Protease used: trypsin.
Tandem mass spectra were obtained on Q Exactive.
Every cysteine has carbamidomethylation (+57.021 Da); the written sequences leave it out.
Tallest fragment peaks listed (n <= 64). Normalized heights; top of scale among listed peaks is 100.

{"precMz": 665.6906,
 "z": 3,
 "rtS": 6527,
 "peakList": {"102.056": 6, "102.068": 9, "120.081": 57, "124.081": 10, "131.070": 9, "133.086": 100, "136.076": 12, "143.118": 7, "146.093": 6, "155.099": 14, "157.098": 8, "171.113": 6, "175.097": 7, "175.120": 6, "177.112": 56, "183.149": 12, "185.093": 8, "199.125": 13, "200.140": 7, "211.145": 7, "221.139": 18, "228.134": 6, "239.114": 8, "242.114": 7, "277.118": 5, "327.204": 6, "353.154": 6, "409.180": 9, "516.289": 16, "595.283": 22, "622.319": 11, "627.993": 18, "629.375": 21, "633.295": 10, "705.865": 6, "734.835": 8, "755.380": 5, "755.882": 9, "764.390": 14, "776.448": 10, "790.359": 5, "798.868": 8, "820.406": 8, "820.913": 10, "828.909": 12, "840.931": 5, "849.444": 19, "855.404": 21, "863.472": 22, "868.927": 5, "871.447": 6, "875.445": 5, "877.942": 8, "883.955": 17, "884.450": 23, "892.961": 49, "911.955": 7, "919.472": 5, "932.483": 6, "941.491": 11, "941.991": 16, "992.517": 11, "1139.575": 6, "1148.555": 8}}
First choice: no confident match
Measured neutral mass: 1994.050 Da